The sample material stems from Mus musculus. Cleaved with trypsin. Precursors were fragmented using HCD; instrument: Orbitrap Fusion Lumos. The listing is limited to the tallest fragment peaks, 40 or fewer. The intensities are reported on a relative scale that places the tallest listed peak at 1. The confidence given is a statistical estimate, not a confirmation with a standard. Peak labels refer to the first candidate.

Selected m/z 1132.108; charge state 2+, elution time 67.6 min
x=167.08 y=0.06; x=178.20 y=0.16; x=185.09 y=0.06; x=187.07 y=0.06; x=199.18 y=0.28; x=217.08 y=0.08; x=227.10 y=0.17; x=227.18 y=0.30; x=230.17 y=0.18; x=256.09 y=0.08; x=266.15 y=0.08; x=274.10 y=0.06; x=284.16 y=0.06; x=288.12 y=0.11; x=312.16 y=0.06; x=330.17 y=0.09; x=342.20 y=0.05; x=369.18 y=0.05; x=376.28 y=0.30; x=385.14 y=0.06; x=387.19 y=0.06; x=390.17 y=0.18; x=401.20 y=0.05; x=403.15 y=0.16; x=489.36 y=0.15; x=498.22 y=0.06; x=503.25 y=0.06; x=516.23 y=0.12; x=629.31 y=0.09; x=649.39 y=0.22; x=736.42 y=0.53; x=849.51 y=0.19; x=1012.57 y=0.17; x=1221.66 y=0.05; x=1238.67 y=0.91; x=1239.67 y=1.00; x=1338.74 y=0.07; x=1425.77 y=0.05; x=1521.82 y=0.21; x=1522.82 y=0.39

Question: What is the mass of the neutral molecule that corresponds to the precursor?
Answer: First m/z − 1.00728, then × 2: 2262.201 Da.

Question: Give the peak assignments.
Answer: y1 +K[+229.1629] (376.28), y2 +L (489.36), y3 +C[+57.0215] (649.39), y4 +S (736.42), y5 +I (849.51), y6 +Y (1012.57), y8 +PE (1238.67), y11 +PSV (1521.82), b2 +IL (227.18), a2 (199.18), PS-H2O internal (167.08), PS internal (185.09), GE internal (187.07), DT internal (217.08), EP internal (227.10), DTG-H2O internal (256.09), PSV-H2O internal (266.15), DTG internal (274.10), PSV internal (284.16), TGE internal (288.12), IDT-H2O internal (312.16), IDT internal (330.17), LID internal (342.20), IDTG internal (387.19), PEY internal (390.17), DTGE internal (403.15), PEYI internal (503.25), tag ion (230.17), y8 13C (1239.67), y11 13C (1522.82)

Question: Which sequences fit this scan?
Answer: ILIDTGEPSVPEYISC[+57.0215]LK[+229.1629]
Confidence in the match: 99%

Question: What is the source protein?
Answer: Endoribonuclease LACTB2 (Lactb2, Q99KR3), residues 43 to 60.

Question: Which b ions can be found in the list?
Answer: b2.